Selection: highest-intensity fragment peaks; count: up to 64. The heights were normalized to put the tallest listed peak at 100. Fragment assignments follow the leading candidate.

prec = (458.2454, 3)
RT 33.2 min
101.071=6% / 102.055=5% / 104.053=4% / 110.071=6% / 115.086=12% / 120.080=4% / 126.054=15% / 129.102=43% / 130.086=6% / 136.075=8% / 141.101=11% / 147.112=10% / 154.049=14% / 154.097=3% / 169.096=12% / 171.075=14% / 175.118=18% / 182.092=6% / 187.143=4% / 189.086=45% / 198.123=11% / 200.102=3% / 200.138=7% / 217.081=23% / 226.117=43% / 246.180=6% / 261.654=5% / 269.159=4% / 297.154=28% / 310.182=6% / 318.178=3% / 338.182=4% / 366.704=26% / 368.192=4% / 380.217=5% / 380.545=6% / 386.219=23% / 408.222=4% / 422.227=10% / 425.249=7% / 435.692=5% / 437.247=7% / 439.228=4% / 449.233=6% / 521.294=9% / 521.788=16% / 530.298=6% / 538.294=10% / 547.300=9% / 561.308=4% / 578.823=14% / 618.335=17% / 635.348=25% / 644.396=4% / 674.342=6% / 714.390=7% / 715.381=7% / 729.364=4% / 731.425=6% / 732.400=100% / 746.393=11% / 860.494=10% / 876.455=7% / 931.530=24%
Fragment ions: y1+ 175.118, y2+ 338.182, y3+ 437.247, y4+ 538.294, y5+ 635.348, y5++ 318.178, y6+ 732.400, y6++ 366.704, y7+ 860.494, y8+ 931.530, y9++ 530.298, y10++ 578.823, y10+++ 386.219, b2+ 217.081, y6-H2O+ 714.390, y6-NH3+ 715.381, y9-H2O++ 521.294, y9-NH3++ 521.788, a2+ 189.086, internal-PQ-CO 198.123, internal-QA 200.102, internal-AK 200.138, internal-PQ 226.117, internal-PQA 297.154, internal-PQAK 425.249, imm(Q) 101.071, imm(E) 102.055, imm(Y) 136.075
Interpretation: SEPQAKPPTVYR
Probability correct: 99%
Lower-ranked matches: none found
Mods: none | Monoisotopic mass: 1371.7147 Da | Share of listed intensity explained: 63% | Species: Vibrio cholerae | Observed mass: 1371.714 Da | Order taken from the database: S1-E2

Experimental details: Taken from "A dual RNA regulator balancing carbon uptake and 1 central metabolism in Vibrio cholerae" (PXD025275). The sample is from Vibrio cholerae O1 biovar El Tor str. N16961. Experimental condition: material: cell lysate immunoprecipitate; genotype: wild type with SPA-tagged vcdP over-expression plasmid; treatment: anti-FLAG pull-down; medium: LB; time: mid-log phase. Digestion was done with trypsin. Instrument: Q Exactive Plus, HCD.